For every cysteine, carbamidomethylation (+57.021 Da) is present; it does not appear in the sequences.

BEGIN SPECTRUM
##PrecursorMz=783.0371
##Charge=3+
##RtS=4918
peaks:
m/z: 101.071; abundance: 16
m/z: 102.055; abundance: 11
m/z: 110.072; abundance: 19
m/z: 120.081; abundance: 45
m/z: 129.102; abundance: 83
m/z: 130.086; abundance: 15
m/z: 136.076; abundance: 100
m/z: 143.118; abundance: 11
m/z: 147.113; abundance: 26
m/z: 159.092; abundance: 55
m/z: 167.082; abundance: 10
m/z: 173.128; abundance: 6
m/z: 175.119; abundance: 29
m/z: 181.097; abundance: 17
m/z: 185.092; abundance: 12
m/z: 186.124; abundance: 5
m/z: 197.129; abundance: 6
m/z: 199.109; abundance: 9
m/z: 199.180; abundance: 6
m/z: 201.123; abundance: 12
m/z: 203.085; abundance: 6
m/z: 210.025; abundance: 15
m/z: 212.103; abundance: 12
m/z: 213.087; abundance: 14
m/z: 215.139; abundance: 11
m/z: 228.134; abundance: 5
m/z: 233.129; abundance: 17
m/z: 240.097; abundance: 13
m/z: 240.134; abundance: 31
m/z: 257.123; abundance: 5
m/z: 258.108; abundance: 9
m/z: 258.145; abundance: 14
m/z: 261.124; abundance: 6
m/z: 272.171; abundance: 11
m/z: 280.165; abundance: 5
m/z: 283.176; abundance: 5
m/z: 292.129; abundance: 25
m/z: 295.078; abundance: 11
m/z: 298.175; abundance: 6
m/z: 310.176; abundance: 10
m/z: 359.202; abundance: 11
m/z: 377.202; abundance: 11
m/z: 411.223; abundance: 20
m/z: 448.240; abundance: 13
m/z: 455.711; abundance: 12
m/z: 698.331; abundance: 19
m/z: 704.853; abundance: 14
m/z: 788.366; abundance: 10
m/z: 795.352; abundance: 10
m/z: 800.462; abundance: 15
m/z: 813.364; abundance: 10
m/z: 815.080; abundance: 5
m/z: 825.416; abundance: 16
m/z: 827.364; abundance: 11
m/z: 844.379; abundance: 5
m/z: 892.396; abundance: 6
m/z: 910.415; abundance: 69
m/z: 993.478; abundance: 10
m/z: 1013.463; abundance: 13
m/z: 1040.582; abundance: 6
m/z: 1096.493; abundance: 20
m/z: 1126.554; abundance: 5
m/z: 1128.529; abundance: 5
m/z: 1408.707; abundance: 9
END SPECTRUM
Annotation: y1+ at 147.113, y3+ at 377.202, y4+ at 448.240, y6+ at 698.331, y7+ at 813.364, y8+ at 910.415, y8++ at 455.711, y9+ at 1096.493, b2+ at 258.145, y1-H2O+ at 129.102, y1-NH3+ at 130.086, y7-H2O+ at 795.352, y8-H2O+ at 892.396, b2-H2O+ at 240.134, a1+ at 102.055, internal-PS-H2O at 167.082, internal-SI-CO at 173.128, internal-PS at 185.092, internal-SI at 201.123, internal-PD at 213.087, internal-QE-H2O at 240.097, internal-QQ at 257.123, internal-QE at 258.108, internal-PSI-H2O at 280.165, internal-YQ at 292.129, internal-PSI at 298.175, Imm-Q at 101.071, Imm-F at 120.081, Imm-Y at 136.076, Imm-W at 159.092
Best match: EKPSIFYQQEWPDSYATEK selected as M+1 (highly likely)
Formula: C108H152N24O35; Theoretical neutral mass: 2345.0852 Da; Explained intensity: 65%; Cleavages seen: 8 of 18; Measured neutral mass: 2346.089 Da (M+1 peak)

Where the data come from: The material is from Homo sapiens. Recorded for this sample: material: purified centrosomes; extract: centrosome fraction; method: nanoLC-MS/MS, Q Exactive. The protease used was trypsin. Fragmentation technique: HCD.